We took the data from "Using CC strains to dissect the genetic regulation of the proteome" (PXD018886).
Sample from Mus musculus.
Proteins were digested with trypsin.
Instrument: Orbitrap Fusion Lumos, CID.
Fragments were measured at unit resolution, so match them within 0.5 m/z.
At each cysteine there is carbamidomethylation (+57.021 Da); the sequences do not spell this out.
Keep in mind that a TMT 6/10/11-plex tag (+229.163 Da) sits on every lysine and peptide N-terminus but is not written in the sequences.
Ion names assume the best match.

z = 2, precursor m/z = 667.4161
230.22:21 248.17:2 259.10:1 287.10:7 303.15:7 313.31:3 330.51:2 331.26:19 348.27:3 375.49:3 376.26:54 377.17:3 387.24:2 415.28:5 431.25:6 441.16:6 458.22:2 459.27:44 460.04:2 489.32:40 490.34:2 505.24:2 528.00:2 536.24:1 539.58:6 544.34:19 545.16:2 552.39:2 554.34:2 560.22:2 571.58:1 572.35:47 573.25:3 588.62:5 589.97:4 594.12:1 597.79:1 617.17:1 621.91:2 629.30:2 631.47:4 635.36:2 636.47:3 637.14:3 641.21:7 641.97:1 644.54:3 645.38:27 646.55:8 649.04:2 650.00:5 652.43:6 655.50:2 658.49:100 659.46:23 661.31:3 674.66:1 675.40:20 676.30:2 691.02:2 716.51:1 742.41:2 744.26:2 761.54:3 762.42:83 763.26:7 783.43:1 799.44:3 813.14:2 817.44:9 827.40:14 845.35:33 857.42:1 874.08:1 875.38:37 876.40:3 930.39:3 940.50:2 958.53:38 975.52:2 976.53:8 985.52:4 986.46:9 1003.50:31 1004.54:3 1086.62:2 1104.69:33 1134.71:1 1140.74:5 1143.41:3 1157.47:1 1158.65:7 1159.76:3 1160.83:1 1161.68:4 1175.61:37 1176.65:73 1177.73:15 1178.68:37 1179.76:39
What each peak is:
m/z 376.26: y1 +K
m/z 489.32: y2 +L
m/z 675.40: y3 +W
m/z 762.42: y4 +S
m/z 875.38: y5 +L
m/z 1003.50: y6 +Q
m/z 331.26: b1 +T
m/z 459.27: b2 +Q
m/z 572.35: b3 +L
m/z 845.35: b5 +SW
m/z 958.53: b6 +L
m/z 985.52: y6-H2O
m/z 986.46: y6-NH3
m/z 441.16: b2-H2O
m/z 554.34: b3-H2O
m/z 827.40: b5-H2O
m/z 303.15: a1
m/z 431.25: a2
m/z 544.34: a3
m/z 817.44: a5
m/z 658.49: prec-H2O^2+
m/z 377.17: y1 M+1
m/z 490.34: y2 M+1
m/z 573.25: b3 M+1
m/z 676.30: y3 M+1
m/z 763.26: y4 M+1
m/z 876.40: y5 M+1
m/z 1004.54: y6 M+1
Candidate: TQLSWLK
Confidence: 99%
Not ruled out: n/a
Chemical formula: C57[13C]8H106N12[15N]2O15
Precursor mass error: +0.4 ppm
Explained intensity: 57%
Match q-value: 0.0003
Source protein: Tartrate-resistant acid phosphatase type 5 (Acp5, Q05117)
Residues: 185-191
Taxon: Mus musculus
Observed mass: 1332.818 Da
Order taken from the database: none